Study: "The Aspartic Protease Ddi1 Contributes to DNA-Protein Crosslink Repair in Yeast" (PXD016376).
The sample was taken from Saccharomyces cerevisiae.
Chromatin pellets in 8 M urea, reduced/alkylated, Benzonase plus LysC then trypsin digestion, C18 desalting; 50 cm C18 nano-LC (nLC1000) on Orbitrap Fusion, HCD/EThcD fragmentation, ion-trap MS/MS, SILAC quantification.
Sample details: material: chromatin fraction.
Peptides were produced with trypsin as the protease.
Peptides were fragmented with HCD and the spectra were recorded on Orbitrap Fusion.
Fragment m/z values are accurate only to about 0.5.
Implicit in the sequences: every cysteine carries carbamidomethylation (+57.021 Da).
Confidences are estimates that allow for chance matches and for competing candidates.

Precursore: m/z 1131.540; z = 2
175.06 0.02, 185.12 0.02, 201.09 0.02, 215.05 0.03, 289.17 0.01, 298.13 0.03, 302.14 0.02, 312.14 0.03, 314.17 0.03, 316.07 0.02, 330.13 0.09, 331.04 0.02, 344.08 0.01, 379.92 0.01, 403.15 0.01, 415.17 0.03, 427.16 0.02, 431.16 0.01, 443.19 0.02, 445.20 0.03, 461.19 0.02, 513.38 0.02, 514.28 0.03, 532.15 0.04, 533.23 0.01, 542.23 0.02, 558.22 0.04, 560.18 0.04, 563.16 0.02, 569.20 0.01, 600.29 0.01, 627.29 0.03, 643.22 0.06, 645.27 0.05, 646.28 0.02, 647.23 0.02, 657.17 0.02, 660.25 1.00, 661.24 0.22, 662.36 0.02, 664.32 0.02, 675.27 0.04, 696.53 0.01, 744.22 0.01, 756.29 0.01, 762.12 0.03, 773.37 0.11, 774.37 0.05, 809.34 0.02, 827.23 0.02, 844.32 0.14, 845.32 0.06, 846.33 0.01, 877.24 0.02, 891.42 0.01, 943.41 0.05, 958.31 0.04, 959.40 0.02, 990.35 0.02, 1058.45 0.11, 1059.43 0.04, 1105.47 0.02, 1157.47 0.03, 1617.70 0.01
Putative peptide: LTDLDSPSEFVDVAIPCNNR (firm, 99%)
PTMs: only the fixed ones
Molecular formula: C96H152N26O35S
Matched intensity: 75%
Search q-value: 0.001
Neutral mass: 2261.065 Da
Residues the ladder does not order: L1-T2, L4-D5, P7-E9
Fragment matches:
- y1, 175.06
- y3, 403.15
- y4, 563.16
- y5, 660.25
- y6, 773.37
- y7, 844.32
- y8, 943.41
- y9, 1058.45
- y10, 1157.47
- b2, 215.05
- b3, 330.13
- b5, 558.22
- b6, 645.27
- b9, 958.31
- b10, 1105.47
- y5-NH3, 643.22
- b3-H2O, 312.14
- b6-H2O, 627.29
- a3, 302.14
- a4, 415.17
- b6 iso1, 646.28
- y5 iso1, 661.24
- y6 iso1, 774.37
- y7 iso1, 845.32
- b9 iso1, 959.40
- y9 iso1, 1059.43